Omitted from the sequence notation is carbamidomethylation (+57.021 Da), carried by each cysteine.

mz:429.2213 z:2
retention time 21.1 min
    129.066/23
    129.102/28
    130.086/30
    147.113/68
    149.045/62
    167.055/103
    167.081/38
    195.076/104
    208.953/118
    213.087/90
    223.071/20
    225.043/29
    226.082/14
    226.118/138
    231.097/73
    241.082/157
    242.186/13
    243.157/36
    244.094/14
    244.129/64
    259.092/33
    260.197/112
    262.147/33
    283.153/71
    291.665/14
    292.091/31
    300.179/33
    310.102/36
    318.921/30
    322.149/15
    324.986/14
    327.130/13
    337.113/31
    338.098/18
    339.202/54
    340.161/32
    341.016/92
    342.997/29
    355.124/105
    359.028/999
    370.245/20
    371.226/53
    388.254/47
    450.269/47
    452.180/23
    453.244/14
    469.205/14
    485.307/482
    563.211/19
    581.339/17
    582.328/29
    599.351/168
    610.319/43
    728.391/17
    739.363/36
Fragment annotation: 147.113 -> y1, 260.197 -> y2, 388.254 -> y3, 485.307 -> y4, 243.157 -> y4^2, 599.351 -> y5, 300.179 -> y5^2, 728.391 -> y6, 259.092 -> b2, 129.102 -> y1-H2O, 130.086 -> y1-NH3, 242.186 -> y2-H2O, 370.245 -> y3-H2O, 371.226 -> y3-NH3, 582.328 -> y5-NH3, 291.665 -> y5-NH3^2, 241.082 -> b2-H2O, 355.124 -> b3-H2O, 452.180 -> b4-H2O, 231.097 -> a2, 339.202 -> PQL internal, 340.161 -> NPQ internal, 453.244 -> NPQL internal, 469.205 -> ENPQ internal
Candidate: EENPQLK
Reliability: confident
Chemical formula: C36H60N10O14 | Calculated mass: 856.4290 Da | Precursor mass error: -1.2 ppm | Matched intensity: 41% | Protein: Protocadherin alpha-10 (PCDHA10, Q9Y5I2) | Residues: 202-208 | Organism: Homo sapiens | Residues whose order the peaks leave open: none

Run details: The analysed material came from Homo sapiens. Protein digestion was performed with trypsin. How were the ions fragmented? By HCD.